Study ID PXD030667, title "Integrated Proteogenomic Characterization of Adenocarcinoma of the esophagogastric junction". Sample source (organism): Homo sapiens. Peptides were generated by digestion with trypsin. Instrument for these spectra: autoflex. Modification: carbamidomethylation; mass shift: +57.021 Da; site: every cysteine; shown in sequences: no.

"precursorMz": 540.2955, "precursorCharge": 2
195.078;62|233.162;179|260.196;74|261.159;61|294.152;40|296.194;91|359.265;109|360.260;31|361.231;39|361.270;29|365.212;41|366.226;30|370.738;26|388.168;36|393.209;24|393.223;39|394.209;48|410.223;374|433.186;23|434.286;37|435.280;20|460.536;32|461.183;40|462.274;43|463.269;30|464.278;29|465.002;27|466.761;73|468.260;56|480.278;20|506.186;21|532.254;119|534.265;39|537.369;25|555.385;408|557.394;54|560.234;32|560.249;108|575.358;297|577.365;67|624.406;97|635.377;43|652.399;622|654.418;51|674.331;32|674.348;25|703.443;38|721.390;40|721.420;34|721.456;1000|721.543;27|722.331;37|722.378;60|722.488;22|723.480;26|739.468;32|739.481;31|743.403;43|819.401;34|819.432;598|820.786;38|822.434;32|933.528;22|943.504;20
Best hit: FLPS(ph)PVVIK
Estimated confidence: 99%
PTMs: phosphorylation on S4 | Monoisotopic mass: 1078.5828 Da | Explained intensity: 55% | Bonds covered: 6 of 8 | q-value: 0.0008 | Protein: Cullin-3 (CUL3, Q13618) | Species: Homo sapiens | Order taken from the database: P5-V6, I8-K9
Labelled peaks:
m/z 721.456: y7-H3PO4
m/z 819.432: y7
m/z 555.385: y5
m/z 410.223: y7 2+
m/z 233.162: a2
m/z 359.265: y3
m/z 560.249: internal PS(ph)PVV
m/z 624.406: y6-H3PO4
m/z 296.194: internal PVV
m/z 260.196: y2
m/z 466.761: y8 2+
m/z 261.159: b2
m/z 722.378: y6
m/z 361.231: y7-H3PO4 2+